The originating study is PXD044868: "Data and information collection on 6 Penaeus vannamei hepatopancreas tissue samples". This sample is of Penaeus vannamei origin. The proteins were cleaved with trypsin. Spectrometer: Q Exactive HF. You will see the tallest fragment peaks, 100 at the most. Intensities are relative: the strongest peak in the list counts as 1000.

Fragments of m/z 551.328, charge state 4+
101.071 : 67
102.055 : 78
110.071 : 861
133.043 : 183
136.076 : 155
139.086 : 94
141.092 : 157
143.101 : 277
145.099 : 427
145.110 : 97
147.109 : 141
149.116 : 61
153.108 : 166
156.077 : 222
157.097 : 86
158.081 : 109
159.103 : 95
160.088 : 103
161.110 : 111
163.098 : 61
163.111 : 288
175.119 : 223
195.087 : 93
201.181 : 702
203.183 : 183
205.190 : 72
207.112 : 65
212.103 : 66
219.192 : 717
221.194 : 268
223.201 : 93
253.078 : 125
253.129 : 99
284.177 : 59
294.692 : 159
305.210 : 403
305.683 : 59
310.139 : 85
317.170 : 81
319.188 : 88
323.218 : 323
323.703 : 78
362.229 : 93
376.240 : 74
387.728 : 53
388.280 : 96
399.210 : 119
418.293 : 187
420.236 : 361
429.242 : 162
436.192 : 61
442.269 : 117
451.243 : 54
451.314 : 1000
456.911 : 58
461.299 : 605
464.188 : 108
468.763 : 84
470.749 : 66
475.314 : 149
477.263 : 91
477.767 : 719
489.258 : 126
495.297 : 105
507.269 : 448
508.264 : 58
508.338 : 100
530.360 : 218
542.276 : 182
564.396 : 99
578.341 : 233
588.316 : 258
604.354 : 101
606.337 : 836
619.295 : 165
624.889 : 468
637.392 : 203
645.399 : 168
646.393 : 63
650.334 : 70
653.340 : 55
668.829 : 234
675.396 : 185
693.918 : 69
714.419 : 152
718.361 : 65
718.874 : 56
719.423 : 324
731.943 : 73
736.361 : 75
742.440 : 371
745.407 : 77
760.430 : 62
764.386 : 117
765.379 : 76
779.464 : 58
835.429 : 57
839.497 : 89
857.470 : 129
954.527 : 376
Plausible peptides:
1. [iTRAQ8plex]-DSVIPK[iTRAQ8plex]PPDGHK[iTRAQ8plex] (0.99)
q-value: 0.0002
Protein: DNA topoisomerase I (C7M84_013307, A0A3R7LZ58)
Location: 327-338
Organism: Penaeus vannamei
Neutral mass: 2201.283 Da
Stretches of unproven order: none
Assigned peaks: Imm-H (110.071), y2^2+ (294.692), intact tag (305.210), PPD internal (310.139), b1 (420.236), y5^2+ (429.242), y1 (451.314), y6-H2O^2+ (468.763), y6^2+ (477.767), b2-H2O (489.258), y8^3+ (495.297), b2 (507.269), a3 (578.341), b3 (606.337), b6^2+ (624.889), y3 (645.399), y7^2+ (693.918), b4 (719.423), y8^2+ (742.440), y4 (760.430), b9^2+ (779.464), y5 (857.470), y6 (954.527)